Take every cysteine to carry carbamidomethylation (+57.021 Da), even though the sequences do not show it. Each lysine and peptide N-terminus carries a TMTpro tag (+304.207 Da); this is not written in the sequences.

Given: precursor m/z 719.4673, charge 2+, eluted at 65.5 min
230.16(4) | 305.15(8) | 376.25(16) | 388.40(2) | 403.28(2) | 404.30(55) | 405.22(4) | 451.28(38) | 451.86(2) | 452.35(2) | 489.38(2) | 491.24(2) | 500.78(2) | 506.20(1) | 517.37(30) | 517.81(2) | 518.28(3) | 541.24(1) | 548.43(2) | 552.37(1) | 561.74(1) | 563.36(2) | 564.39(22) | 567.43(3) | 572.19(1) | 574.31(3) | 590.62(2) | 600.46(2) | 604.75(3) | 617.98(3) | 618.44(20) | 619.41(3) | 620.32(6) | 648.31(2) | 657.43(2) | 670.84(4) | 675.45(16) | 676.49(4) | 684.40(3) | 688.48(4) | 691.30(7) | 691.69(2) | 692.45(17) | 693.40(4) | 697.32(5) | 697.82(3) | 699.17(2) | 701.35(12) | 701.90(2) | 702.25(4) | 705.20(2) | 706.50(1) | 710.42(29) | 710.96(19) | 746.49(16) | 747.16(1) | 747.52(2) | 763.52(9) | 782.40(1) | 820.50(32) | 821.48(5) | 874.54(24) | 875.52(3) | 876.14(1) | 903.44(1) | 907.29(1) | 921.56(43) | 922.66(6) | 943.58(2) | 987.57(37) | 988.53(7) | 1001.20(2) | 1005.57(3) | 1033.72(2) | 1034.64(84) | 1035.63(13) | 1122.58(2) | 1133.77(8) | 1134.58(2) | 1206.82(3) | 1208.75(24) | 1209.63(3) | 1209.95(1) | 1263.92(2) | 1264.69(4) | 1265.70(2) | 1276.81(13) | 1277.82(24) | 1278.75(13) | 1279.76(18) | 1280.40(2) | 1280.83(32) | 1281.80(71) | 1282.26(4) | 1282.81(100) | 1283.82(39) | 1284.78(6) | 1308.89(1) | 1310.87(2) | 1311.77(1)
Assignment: VLTGAQLK
Confidence: near certain
Molecular formula: C53[13C]14H118N12[15N]4O17 | Bond coverage: 7 of 7 | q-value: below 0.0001 | From protein: 2',3'-cyclic-nucleotide 2'-phosphodiesterase (KY5_1974, A0A291Q5V7) | Location: 457-464 | Species: Streptomyces formicae | Measured neutral mass: 1436.920 Da
Peak labels: a1 376.25 | b1 404.30 | b1 13C 405.22 | y1 451.28 | b2 517.37 | y7²⁺ 517.81 | y2 564.39 | b3-H2O 600.46 | b3 618.44 | b3 13C 619.41 | b4-H2O 657.43 | b4 675.45 | b4 13C 676.49 | y3 692.45 | y3 13C 693.40 | precursor-H2O²⁺ 710.42 | b5 746.49 | y4 763.52 | y5 820.50 | y5 13C 821.48 | b6 874.54 | b6 13C 875.52 | y6 921.56 | y6 13C 922.66 | b7 987.57 | b7 13C 988.53 | y7 1034.64 | y7 13C 1035.63

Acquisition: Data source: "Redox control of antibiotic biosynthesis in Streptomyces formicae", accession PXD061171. Sampled organism(s): Streptomyces formicae. Recorded for this sample: material: whole-cell biomass; medium: SFM agar; time: 5 days growth. The proteins had been digested by trypsin. The measurements used Orbitrap Eclipse as the mass spectrometer and CID for fragmentation. Expect fragment mass errors of up to 0.5 m/z.